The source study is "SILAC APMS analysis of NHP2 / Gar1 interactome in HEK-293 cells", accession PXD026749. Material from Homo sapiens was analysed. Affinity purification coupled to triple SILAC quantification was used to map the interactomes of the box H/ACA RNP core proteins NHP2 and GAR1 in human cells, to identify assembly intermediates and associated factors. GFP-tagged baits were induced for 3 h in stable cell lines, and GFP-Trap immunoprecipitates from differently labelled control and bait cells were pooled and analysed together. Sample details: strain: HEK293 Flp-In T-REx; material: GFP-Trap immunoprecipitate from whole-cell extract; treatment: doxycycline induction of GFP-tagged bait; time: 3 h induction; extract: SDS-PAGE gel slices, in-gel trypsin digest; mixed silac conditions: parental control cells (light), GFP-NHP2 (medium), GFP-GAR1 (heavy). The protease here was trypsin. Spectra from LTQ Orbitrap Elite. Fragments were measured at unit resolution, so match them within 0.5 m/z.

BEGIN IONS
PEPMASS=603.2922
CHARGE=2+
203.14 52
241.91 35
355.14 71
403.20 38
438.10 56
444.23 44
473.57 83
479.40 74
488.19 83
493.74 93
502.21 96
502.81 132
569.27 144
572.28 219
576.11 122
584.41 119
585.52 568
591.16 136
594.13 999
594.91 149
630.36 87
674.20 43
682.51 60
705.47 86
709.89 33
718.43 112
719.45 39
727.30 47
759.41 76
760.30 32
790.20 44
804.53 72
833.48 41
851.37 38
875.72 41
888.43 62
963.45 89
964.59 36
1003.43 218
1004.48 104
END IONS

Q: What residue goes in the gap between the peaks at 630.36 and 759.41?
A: Subtraction gives 129.05, which matches the residue mass of glutamate (E) (129.04).

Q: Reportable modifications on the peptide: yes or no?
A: Modified: yes (a heavy SILAC label on K10).

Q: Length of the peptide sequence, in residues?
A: It has 10 residues.

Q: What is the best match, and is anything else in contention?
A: TTDEEFQSLK(+8) [0.99]

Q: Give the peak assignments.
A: 203.14 [b(2)] | 355.14 [y(3)] | 502.21 [y(8)(2+)] | 576.11 [b(5)] | 594.13 [precursor-18(2+)] | 630.36 [y(5)] | 759.41 [y(6)] | 760.30 [y(6) M+1] | 851.37 [b(7)] | 888.43 [y(7)] | 1003.43 [y(8)] | 1004.48 [y(8) M+1]

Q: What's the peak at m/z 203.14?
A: m/z 203.14 is identified as b(2), representing the first 2 residues (TT), charge 1+.

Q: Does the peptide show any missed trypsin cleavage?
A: None present.